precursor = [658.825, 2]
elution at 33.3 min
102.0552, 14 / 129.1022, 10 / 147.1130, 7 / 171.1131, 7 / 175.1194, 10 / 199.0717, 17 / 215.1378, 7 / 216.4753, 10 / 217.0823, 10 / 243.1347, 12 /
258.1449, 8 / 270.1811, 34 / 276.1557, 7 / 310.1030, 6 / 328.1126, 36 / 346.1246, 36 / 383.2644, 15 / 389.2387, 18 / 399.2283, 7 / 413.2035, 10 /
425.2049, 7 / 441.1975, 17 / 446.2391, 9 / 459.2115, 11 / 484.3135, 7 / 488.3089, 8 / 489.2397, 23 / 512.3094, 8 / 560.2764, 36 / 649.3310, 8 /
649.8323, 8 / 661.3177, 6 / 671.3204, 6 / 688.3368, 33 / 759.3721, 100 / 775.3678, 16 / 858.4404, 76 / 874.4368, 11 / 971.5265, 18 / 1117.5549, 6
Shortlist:
1) ESEIVAQAGQER, very high, 99%
Modifications: none; Elemental formula: C53H89N17O22; Intensity explained: 67%; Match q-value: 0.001; From protein: Protein translocase subunit SecA (CAUS1442_LOCUS10256, A0A7R9ZPN4); Protein positions: 464-475; Order not fixed by the main ion series: E1-S2, G9-E11
Labelled peaks: 759.3721 y7, 858.4404 y8, 560.2764 y5, 328.1126 b3-H2O, 346.1246 b3, 688.3368 y6, 489.2397 y4, 971.5265 y9, 441.1975 b4-H2O, 199.0717 b2-H2O, 102.0552 a1, 243.1347 internal EI, 459.2115 b4, 175.1194 y1, 217.0823 b2, 171.1131 internal VA, 215.1378 internal EI-CO, 671.3204 y6-NH3

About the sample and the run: Source organism: Craspedostauros australis. Sample conditions: material: frustule (cell wall) extract. Cleavage enzyme: trypsin. The instrument used was Q Exactive HF.